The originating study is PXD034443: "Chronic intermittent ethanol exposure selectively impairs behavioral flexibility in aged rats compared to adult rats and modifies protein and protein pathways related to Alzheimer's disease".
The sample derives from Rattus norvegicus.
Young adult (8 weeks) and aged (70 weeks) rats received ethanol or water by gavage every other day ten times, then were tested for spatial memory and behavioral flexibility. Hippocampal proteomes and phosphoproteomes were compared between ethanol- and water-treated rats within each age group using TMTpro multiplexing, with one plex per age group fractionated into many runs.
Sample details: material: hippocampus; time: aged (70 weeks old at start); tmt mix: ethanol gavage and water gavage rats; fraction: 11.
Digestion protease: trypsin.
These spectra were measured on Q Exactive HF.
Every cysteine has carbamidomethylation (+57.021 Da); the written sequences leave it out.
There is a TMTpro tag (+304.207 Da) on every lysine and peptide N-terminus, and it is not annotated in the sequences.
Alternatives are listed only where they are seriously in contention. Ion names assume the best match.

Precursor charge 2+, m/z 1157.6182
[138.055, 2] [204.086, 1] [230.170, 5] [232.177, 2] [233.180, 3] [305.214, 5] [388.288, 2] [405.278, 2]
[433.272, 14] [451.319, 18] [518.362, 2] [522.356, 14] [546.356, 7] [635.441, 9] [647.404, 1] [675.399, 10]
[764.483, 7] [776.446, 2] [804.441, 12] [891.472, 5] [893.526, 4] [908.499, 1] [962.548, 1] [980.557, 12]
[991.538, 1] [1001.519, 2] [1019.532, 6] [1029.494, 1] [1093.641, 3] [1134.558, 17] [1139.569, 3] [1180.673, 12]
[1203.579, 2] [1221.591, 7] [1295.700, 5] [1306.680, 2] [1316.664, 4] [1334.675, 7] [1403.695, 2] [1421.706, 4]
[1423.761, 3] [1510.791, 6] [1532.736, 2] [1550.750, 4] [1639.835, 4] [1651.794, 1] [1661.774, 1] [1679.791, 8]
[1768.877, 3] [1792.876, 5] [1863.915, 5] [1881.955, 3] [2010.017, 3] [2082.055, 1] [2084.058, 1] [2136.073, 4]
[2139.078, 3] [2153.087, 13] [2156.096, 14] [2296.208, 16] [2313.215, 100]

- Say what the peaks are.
  y_1 = 451.319, y_2 = 522.356, y_3 = 635.441, y_4 = 764.483, y_5 = 893.526, y_6 = 980.557, y_7 = 1093.641, y_8 = 1180.673, y_9 = 1295.700, y_10 = 1423.761, y_11 = 1510.791, y_12 = 1639.835, y_13 = 1768.877, y_14 = 1881.955, b_1 = 433.272, b_2 = 546.356, b_3 = 675.399, b_4 = 804.441, b_5 = 891.472, b_6 = 1019.532, b_7 = 1134.558, b_8 = 1221.591, b_9 = 1334.675, b_10 = 1421.706, b_11 = 1550.750, b_12 = 1679.791, b_13 = 1792.876, b_14 = 1863.915, y_6-H2O = 962.548, b_6-H2O = 1001.519, b_8-H2O = 1203.579, b_9-H2O = 1316.664, b_10-H2O = 1403.695, b_11-H2O = 1532.736, b_12-H2O = 1661.774, a_1 = 405.278, a_2 = 518.362, a_3 = 647.404, a_4 = 776.446, a_6 = 991.538, a_9 = 1306.680, a_12 = 1651.794, whole tag = 305.214

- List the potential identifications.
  {"QLEESQDSLSEELAK": 0.99}

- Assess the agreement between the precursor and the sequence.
  By calculation the m/z is 1157.6171, which means an error of +0.9 ppm.

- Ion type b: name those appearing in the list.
  b1, b2, b3, b4, b5, b6, b7, b8, b9, b10, b11, b12, b13 and b14.

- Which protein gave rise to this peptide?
  Kinesin heavy chain isoform 5C (Kif5c, P56536), residues 655 to 669.

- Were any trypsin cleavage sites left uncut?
  No missed sites.